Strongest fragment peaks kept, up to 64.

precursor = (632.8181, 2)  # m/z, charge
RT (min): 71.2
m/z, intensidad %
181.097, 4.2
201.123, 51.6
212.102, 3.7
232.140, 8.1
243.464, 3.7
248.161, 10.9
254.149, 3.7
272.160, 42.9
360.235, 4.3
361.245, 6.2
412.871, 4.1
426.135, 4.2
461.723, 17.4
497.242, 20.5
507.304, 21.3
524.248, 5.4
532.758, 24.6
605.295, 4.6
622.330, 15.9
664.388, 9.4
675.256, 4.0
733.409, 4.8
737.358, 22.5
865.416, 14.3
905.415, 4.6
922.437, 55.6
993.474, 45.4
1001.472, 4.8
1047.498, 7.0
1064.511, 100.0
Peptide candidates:
  TVAAGQDDFKGR (very high)
Modifications: none; Share of listed intensity explained: 86%; Bond coverage: 9 of 11; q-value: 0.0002; Protein: Aminotransferase, class V (CT0070, Q8KG98); Species: Chlorobaculum tepidum; Measured neutral mass: 1263.622 Da; Residues whose order the peaks leave open: T1-V2, G11-R12
Identified fragments:
201.12	b2+
232.14	y2+
254.15	b3-H2O+
272.16	b3+
360.24	y3+
461.72	y8++
497.24	y9++
507.30	y4+
524.25	y10-NH3++
532.76	y10++
622.33	y5+
737.36	y6+
865.42	y7+
922.44	y8+
993.47	y9+
1064.51	y10+

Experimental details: In terms of species, the sample is from Chlorobaculum tepidum TLS. Sample conditions: material: whole cell lysate; time: 20 hours post incubation. Protease used: trypsin. Precursor fragmentation: HCD.